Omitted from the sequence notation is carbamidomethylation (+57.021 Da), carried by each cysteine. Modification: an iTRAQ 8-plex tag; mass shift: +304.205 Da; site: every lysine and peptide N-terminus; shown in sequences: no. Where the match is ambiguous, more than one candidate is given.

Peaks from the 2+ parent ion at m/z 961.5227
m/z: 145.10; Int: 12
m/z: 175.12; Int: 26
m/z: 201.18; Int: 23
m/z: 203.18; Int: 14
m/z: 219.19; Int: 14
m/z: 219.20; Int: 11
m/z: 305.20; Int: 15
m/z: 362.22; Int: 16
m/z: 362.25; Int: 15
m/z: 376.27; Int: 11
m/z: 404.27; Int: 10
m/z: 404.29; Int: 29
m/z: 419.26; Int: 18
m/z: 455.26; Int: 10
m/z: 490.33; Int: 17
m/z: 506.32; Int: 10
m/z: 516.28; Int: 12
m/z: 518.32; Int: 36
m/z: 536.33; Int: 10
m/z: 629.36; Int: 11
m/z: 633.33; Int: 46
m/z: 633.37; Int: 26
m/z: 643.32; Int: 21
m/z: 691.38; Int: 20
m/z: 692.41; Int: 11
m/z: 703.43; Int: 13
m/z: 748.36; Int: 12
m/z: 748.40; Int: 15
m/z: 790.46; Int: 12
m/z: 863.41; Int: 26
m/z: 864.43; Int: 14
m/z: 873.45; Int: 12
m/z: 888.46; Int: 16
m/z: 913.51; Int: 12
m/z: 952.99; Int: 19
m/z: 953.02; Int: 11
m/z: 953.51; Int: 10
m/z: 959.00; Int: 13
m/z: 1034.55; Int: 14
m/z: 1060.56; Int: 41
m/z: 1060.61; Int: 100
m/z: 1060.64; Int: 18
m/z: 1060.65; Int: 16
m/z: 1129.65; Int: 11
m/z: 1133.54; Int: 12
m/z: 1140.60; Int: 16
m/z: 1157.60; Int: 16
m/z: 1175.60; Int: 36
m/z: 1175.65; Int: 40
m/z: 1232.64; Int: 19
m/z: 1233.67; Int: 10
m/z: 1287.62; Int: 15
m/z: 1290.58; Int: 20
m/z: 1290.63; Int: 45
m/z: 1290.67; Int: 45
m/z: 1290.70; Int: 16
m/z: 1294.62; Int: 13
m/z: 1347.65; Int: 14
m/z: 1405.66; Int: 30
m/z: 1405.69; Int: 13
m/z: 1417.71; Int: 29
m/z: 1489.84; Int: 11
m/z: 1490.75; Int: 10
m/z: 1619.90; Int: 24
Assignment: VTADVTSAVMGNPVTR
Probability correct: 90%
Runners-up: none
PTMs: only the fixed ones
Precursor mass error: +3.3 ppm
Protein: Protein kinase domain-containing protein (SCYL2, A0ABI7ZL59)
Location: 15-30
Precursor neutral mass: 1921.031 Da
Order not shown by the fragments: A3-D4, T6-A8, V9-T15
Peak labels: y1 (175.12) | b1 (404.29) | y4-NH3 (455.26) | b4 (691.38) | b5 (790.46) | y8 (873.45) | p-NH3(2+) (953.02) | y14 (1417.71)

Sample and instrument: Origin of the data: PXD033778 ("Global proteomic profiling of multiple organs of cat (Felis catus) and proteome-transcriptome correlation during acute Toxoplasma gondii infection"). Sample origin: Felis catus. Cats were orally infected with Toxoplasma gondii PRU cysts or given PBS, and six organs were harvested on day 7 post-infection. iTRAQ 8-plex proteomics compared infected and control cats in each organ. The sample: time: 7 days post-infection. The digest was prepared with trypsin. The instrument was TripleTOF 5600.